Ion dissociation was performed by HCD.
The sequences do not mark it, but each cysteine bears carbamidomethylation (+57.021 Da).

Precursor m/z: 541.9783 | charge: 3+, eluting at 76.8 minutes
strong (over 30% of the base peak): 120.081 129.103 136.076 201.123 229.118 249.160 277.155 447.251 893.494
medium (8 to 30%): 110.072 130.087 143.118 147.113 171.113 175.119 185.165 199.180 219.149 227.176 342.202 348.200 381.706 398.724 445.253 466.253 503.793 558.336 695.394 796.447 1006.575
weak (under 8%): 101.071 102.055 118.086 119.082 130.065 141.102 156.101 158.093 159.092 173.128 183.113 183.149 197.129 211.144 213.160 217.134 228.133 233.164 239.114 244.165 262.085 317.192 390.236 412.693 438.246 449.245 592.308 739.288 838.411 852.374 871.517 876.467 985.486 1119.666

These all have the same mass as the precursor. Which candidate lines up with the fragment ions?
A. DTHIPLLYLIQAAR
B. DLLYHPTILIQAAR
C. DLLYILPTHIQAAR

Answer: C
Matched fragment ions of the b and y series: 4 for A, 7 for B and 15 for C.

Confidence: 99%
Labelled peaks: {"101.071": "immonium Q", "110.072": "immonium H", "136.076": "immonium Y", "158.093": "y1-NH3+", "175.119": "y1+", "183.149": "internal LP-CO", "199.180": "internal LL-CO", "201.123": "a2+", "211.144": "internal LP", "227.176": "internal LL", "229.118": "b2+", "239.114": "internal TH", "249.160": "internal LY-CO", "277.155": "internal LY", "317.192": "y3+", "342.202": "b3+", "348.200": "y6++", "390.236": "internal LLY", "398.724": "y7++", "438.246": "y8-H2O++", "445.253": "y4+", "447.251": "y8++", "503.793": "y9++", "558.336": "y5+", "695.394": "y6+", "796.447": "y7+", "876.467": "y8-NH3+", "893.494": "y8+", "1006.575": "y9+", "1119.666": "y10+"}